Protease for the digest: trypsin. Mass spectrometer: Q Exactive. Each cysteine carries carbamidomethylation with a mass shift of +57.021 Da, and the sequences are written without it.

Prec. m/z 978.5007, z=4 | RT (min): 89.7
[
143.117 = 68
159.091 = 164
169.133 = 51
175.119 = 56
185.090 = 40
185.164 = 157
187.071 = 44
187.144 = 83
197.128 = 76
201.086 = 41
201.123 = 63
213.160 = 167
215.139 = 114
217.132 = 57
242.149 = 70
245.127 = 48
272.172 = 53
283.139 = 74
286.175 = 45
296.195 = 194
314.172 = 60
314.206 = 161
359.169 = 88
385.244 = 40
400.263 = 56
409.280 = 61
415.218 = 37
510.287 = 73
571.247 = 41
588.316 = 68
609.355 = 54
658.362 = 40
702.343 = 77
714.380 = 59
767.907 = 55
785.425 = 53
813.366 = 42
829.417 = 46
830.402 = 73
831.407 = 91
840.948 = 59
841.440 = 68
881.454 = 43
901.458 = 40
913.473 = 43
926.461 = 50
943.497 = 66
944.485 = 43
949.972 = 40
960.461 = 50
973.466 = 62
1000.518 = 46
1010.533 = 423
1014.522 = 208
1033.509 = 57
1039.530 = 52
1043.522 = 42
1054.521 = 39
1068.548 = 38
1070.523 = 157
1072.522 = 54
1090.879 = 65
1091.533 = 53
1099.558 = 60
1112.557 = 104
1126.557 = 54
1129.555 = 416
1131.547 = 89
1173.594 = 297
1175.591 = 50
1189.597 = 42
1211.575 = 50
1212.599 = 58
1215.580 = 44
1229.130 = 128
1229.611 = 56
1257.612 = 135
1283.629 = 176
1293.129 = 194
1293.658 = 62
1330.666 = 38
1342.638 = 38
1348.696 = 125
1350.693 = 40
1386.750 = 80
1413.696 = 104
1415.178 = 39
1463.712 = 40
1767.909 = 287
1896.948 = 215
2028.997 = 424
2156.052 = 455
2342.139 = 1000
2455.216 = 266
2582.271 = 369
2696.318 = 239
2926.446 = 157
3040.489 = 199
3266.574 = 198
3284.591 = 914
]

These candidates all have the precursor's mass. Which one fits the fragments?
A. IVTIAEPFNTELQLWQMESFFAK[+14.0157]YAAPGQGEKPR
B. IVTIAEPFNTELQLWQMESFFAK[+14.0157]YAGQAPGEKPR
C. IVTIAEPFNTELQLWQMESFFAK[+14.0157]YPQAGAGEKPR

Answer: C (IVTIAEPFNTELQLWQMESFFAK[+14.0157]YPQAGAGEKPR). The b and y ions that match come to 23 for A, 22 for B and 25 for C.

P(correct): 90%
Interpreted peaks:
* 175.119 = y1
* 272.172 = y2
* 400.263 = y3
* 714.380 = y7
* 785.425 = y8
* 913.473 = y9
* 1010.533 = y10
* 1173.594 = y11
* 658.362 = y12²⁺
* 1386.750 = y13
* 840.948 = y15²⁺
* 1767.909 = y16
* 1896.948 = y17
* 1014.522 = y18²⁺
* 2156.052 = y19
* 2342.139 = y20
* 2455.216 = y21
* 2696.318 = y23
* 1348.696 = y23²⁺
* 2926.446 = y25
* 1463.712 = y25²⁺
* 3040.489 = y26
* 3284.591 = y28
* 213.160 = b2
* 314.206 = b3
* 1283.629 = y22-NH3²⁺
* 3266.574 = y28-H2O
* 296.195 = b3-H2O
* 409.280 = b4-H2O
* 609.355 = b6-H2O
* 185.164 = a2
* 187.071 = GE internal
* 187.144 = TI-CO internal
* 197.128 = TI-H2O internal
* 201.086 = AE internal
* 201.123 = VT internal
* 215.139 = TI internal
* 217.132 = PF-CO internal
* 242.149 = LQ internal
* 245.127 = PF internal
* 286.175 = TIA internal
* 314.172 = IAE internal
* 359.169 = PFN internal
* 385.244 = VTIA internal
* 415.218 = TIAE internal
* 702.343 = PFNTEL internal
* 159.091 = imm W